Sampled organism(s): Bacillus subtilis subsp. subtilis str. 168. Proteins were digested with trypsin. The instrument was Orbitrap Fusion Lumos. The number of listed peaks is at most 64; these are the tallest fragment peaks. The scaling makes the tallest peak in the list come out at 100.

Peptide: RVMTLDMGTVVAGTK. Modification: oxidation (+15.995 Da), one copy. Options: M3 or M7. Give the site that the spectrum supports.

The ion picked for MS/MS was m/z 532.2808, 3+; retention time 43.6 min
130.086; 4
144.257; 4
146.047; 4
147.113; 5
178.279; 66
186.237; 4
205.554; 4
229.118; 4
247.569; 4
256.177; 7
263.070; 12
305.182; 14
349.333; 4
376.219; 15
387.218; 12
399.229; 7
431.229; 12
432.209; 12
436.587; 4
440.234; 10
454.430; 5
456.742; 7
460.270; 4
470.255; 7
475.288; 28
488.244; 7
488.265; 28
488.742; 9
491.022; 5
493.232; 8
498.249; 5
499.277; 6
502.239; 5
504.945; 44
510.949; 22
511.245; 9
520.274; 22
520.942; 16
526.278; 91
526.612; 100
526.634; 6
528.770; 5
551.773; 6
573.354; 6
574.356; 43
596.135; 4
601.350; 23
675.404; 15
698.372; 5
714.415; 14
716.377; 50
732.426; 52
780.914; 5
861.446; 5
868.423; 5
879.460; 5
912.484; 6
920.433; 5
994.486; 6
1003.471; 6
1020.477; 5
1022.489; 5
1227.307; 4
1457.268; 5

Compatible with b4 at 488.265, b5 at 601.350 and b6 at 716.377: M7. Not compatible: M3. The site is M7: RVMTLDM[Oxidation]GTVVAGTK.

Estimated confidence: 99%
Peak annotations:
526.612 p-H2O^3 13C
526.278 p-H2O^3
732.426 y8
716.377 b6
574.356 y6
488.265 b4
475.288 y5
601.350 b5
510.949 p-CH4SO^3
376.219 y4
675.404 y7
714.415 y8-H2O
305.182 y3
432.209 b7^2
263.070 int(DM[Oxidation])
387.218 b3
431.229 y9-H2O^2
440.234 y9^2
511.245 b9^2
488.742 y10-H2O^2
470.255 b4-H2O
256.177 b2
551.773 b10-H2O^2
1003.471 b9-H2O
994.486 y10
573.354 a5
861.446 y9-H2O
879.460 y9
920.433 b8
502.239 b9-H2O^2
698.372 b6-H2O
147.113 y1
460.270 a4
229.118 int(LD)
130.086 y1-NH3